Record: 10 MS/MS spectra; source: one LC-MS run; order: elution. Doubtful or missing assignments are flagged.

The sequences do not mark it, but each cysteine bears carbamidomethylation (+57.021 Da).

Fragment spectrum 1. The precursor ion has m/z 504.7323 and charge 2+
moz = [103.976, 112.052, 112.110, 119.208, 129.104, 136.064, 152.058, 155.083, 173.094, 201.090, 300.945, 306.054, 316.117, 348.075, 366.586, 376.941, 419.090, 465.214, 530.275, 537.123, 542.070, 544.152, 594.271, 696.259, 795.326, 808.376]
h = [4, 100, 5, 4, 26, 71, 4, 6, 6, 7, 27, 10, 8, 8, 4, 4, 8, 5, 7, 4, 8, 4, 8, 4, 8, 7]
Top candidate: AEDVTGNM[+15.9949]R
How sure: 0.90
Precursor error: +15.7 ppm
Backbone bonds with an ion: 3 of 8
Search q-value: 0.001
Precursor neutral mass: 1007.450 Da
Fragment ions:
a2+	173.094
b2+	201.090
b3+	316.117
y5+	594.271
y7+	808.376

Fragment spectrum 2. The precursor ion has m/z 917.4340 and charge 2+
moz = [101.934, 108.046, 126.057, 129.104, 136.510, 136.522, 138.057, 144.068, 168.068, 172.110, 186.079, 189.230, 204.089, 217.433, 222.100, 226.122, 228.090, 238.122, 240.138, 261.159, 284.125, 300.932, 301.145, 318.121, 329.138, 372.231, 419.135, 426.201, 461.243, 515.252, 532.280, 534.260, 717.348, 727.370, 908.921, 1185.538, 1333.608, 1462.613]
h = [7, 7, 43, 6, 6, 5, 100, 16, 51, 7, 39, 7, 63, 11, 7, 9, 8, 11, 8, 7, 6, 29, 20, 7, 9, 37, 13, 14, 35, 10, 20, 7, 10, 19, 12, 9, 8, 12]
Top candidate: KQEETSSESTPEEPQK
How sure: 0.60
Alternatives: other - 0.40
Precursor neutral mass: 1832.853 Da
Fragment ions:
y1-H2O+	129.104
b2-NH3+	240.138
y3+	372.231
b4+	515.252
y6+	727.370
parent-NH3++	908.921
b13+	1462.613

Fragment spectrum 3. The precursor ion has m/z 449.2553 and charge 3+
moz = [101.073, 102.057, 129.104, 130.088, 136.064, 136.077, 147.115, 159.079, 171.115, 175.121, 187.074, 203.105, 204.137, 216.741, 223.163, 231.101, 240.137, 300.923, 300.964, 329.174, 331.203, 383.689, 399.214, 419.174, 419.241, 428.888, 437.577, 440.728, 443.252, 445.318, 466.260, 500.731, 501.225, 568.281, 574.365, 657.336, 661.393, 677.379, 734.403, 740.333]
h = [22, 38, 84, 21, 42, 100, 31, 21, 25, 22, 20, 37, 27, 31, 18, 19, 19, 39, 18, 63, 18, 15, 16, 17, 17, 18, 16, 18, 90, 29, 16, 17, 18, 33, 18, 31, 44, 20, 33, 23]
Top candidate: EAQKEVSELKGK
How sure: 0.90
Precursor error: +14.2 ppm
Backbone bonds with an ion: 5 of 11
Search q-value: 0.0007
From protein: PTS N-acetylglucosamine transporter subunit IIABC (CKN69_05690, A0A5E9H5C4)
Species: Carnobacterium divergens
Precursor neutral mass: 1344.744 Da
Fragment ions:
Q immonium	101.073
a1+	102.057
y1-H2O+	129.104
y1-NH3+	130.088
y1+	147.115
y2+	204.137
y4++	223.163
y6++	331.203
parent-H2O+++	443.252
y4+	445.318
b5-H2O+	568.281
y5+	574.365
y6+	661.393

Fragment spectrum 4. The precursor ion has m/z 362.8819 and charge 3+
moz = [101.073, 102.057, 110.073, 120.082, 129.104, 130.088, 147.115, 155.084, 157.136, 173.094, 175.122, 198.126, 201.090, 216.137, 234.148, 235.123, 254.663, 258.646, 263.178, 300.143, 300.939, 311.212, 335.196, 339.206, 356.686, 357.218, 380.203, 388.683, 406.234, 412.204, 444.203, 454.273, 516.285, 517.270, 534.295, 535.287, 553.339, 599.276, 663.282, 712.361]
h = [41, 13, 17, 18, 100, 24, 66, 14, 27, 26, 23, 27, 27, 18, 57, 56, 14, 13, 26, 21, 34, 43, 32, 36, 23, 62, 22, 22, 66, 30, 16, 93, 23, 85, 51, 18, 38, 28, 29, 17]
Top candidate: KLDPVQATSK
How sure: 0.99
Precursor error: +14.5 ppm
Backbone bonds with an ion: 7 of 9
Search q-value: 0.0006
Precursor neutral mass: 1085.624 Da
Fragment ions:
Q immonium	101.073
y1-H2O+	129.104
y1-NH3+	130.088
y1+	147.115
int(AT-H2O)	155.084
int(AT)	173.094
y2-H2O+	216.137
y2+	234.148
y5-H2O++	258.646
y3+	335.196
b3-H2O+	339.206
b3+	357.218
y4+	406.234
b4+	454.273
y5-H2O+	516.285
y5-NH3+	517.270
y5+	534.295
b5+	553.339

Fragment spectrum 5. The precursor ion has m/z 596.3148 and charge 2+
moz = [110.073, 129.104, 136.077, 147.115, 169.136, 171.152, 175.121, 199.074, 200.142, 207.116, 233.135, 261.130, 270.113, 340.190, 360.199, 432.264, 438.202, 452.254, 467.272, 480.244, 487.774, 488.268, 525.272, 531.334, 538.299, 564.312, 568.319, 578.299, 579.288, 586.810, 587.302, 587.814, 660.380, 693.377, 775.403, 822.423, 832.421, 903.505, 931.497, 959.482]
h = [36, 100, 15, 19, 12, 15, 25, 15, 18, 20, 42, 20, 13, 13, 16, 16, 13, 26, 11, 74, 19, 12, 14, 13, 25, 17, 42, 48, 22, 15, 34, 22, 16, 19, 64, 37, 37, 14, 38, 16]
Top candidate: M[+15.9949]LVDEDGKLR
How sure: 0.90
Precursor error: +15.5 ppm
Backbone bonds with an ion: 3 of 9
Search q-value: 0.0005
From protein: Leucine--tRNA ligase (leuS, A0AAW8RHJ0)
Species: Carnobacterium divergens
Precursor neutral mass: 1190.615 Da
Fragment ions:
y1+	175.121
a2+	233.135
b2+	261.130
b3+	360.199
parent-CH4SO++	564.312
parent-H2O++	587.302
y7+	832.421
y8+	931.497

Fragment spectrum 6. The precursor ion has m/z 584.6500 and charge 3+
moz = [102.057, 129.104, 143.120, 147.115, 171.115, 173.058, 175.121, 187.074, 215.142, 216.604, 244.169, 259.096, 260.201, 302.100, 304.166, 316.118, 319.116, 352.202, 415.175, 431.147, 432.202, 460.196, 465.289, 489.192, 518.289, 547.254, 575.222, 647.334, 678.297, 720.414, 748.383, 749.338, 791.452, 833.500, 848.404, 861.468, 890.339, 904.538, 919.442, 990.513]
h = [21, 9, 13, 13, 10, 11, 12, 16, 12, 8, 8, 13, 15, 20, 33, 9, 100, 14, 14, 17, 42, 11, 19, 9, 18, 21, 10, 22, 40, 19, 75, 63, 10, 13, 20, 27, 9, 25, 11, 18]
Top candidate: LTHLPTGIAVAMQDER
How sure: 0.99
Precursor error: +14.0 ppm
Backbone bonds with an ion: 11 of 15
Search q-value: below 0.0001
Precursor neutral mass: 1750.928 Da
Fragment ions:
E immonium	102.057
y1+	175.121
b2+	215.142
y2+	304.166
b3+	352.202
b4+	465.289
y4+	547.254
y5+	678.297
b7+	720.414
y6+	749.338
b8+	833.500
y7+	848.404
b9+	904.538
y8+	919.442

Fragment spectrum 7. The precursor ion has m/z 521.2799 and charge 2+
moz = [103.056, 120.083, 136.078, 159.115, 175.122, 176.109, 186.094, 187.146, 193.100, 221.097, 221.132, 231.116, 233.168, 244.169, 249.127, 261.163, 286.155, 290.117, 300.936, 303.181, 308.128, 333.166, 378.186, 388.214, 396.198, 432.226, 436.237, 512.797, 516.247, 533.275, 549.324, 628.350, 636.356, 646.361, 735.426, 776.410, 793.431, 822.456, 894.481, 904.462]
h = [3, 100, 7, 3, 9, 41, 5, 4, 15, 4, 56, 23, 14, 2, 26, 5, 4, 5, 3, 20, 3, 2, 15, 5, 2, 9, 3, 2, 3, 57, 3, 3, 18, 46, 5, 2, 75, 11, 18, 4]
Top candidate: FTFLTEQR
How sure: 0.99
Precursor error: +15.5 ppm
Backbone bonds with an ion: 7 of 7
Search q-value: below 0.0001
From protein: Chromosome partition protein Smc (smc, A0AAW8R7D9)
Species: Carnobacterium divergens
Precursor neutral mass: 1040.545 Da
Fragment ions:
F immonium	120.083
y1+	175.122
a2+	221.132
b2-H2O+	231.116
int(FL-CO)	233.168
b2+	249.127
int(FL)	261.163
y2-NH3+	286.155
y2+	303.181
b3-H2O+	378.186
y6-H2O++	388.214
b3+	396.198
y3+	432.226
y4-NH3+	516.247
y4+	533.275
y5-H2O+	628.350
y5+	646.361
y6-NH3+	776.410
y6+	793.431
y7+	894.481
Further peaks fit a co-eluting peptide: GYSVSIFNR (2+), giving b2+ 221.097, b3+ 308.128, y3+ 436.237, y4+ 549.324, y5+ 636.356, y6+ 735.426, y7+ 822.456

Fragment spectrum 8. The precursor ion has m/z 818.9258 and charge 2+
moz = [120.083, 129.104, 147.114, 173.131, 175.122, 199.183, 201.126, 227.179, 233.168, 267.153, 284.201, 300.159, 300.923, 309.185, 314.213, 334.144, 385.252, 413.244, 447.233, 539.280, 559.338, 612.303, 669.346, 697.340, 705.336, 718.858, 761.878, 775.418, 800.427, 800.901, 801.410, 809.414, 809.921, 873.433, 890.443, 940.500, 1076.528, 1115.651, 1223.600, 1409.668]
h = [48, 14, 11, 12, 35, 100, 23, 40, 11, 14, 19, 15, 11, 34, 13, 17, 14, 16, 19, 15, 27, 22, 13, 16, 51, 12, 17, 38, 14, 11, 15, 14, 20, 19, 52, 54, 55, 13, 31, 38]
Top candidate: LIGEFWDTDQQKR as its M+1 isotope
How sure: 0.90
Backbone bonds with an ion: 9 of 12
Precursor neutral mass: 1635.837 Da (M+1 peak)
Fragment ions:
F immonium	120.083
y1+	175.122
a2+	199.183
b2+	227.179
b3+	284.201
int(IGE)	300.159
int(GEF)	334.144
a4+	385.252
b4+	413.244
int(IGEF)	447.233
y4+	559.338
y9++	612.303
y11++	705.336
y12++	761.878
y6+	775.418
parent-H2O++	809.414
parent-H2O++ M+1	809.921
y7+	890.443
y8+	1076.528
y9+	1223.600
y11+	1409.668

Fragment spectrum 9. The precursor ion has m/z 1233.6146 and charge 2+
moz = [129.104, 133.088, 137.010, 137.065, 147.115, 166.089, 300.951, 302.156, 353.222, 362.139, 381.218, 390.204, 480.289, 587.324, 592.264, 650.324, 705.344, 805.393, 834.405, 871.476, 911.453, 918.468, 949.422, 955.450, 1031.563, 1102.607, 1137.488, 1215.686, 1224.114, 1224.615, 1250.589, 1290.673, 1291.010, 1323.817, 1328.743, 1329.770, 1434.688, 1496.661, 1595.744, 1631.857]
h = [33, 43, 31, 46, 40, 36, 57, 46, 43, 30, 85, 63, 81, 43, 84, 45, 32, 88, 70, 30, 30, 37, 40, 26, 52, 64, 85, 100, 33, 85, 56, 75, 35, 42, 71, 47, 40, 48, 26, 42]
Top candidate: MAVLTAVNAVSDQLEM[+15.9949]QIEMEK
How sure: 0.45
Alternatives: MAVLTAVNAVSDQLEMQIEM[+15.9949]EK - 0.15; other - 0.40
Precursor neutral mass: 2465.215 Da
Fragment ions for the leading candidate:
y1-H2O+	129.104
y1+	147.115
b3+	302.156
b6+	587.324
b9+	871.476
parent-H2O++	1224.615
y12+	1496.661
y13+	1595.744
Further peaks fit a co-eluting peptide: YRELQDIIAILGMDELSDNEK (2+), giving y3+ 390.204, y5+ 592.264, y6+ 705.344, b6+ 805.393, y8+ 949.422, b8+ 1031.563, y10+ 1137.488, b10+ 1215.686, y13+ 1434.688, b14+ 1631.857

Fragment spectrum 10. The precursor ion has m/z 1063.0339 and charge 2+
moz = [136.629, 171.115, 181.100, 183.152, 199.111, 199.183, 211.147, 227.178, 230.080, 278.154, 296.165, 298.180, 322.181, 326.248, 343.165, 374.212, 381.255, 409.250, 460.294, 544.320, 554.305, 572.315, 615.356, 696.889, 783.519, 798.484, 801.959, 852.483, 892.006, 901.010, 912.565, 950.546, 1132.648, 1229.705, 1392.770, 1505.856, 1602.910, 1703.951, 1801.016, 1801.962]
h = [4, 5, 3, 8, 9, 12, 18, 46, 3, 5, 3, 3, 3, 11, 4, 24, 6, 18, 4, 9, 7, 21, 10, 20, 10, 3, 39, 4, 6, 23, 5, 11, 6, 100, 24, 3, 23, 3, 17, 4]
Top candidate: DNLLQM[+15.9949]DDIALYGLDIMR
How sure: 0.50
Alternatives: DNLLQMDDIALYGLDIM[+15.9949]R - 0.05; other - 0.45
Precursor neutral mass: 2124.053 Da
Fragment ions for the leading candidate:
b2+	230.080
b3+	343.165

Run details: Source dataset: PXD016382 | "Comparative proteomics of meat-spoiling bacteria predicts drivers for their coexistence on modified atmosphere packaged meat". The peptides come from proteins digested with trypsin. Run on Q Exactive HF-X, fragmented with HCD.